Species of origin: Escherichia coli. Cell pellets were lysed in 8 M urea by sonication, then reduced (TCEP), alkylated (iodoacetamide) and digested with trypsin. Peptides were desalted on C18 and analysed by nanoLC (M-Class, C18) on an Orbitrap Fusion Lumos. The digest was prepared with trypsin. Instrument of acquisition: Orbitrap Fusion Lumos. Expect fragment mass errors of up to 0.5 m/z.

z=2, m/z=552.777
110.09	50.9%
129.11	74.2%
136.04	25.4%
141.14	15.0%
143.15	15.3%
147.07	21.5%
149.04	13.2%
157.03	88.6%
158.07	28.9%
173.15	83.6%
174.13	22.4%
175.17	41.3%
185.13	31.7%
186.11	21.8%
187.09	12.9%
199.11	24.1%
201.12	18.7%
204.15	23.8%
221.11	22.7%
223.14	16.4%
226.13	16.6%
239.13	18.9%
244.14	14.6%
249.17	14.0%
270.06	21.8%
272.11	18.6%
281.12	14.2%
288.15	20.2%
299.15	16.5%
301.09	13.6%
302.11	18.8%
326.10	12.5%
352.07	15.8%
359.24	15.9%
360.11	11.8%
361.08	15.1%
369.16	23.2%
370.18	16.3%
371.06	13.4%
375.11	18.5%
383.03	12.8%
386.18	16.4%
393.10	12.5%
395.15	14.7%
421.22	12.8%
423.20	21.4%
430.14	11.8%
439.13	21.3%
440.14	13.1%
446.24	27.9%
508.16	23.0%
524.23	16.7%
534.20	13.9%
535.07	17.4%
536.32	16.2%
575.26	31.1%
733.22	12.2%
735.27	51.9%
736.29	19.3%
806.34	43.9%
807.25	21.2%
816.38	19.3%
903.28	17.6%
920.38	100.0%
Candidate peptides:
  AINAC[+57.0215]EASLR - 99%
PTMs: carbamidomethylation on C5 | Explained intensity: 36% | Bonds covered: 8 of 9 | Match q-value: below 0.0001 | Organism: Escherichia coli | Measured neutral mass: 1103.539 Da | Order taken from the database: A1-I2
Interpreted peaks:
| m/z | ion |
|---|---|
| 920.38 | y8 |
| 157.03 | a2 or y1-H2O |
| 735.27 | y6 |
| 806.34 | y7 |
| 175.17 | y1 |
| 185.13 | b2 |
| 575.26 | y5 |
| 446.24 | y4 |
| 807.25 | y7 M+1 |
| 288.15 | y2 |
| 736.29 | y6 M+1 |
| 375.11 | y3 |
| 299.15 | b3 |
| 370.18 | b4 |
| 352.07 | b4-H2O |
| 281.12 | b3-H2O |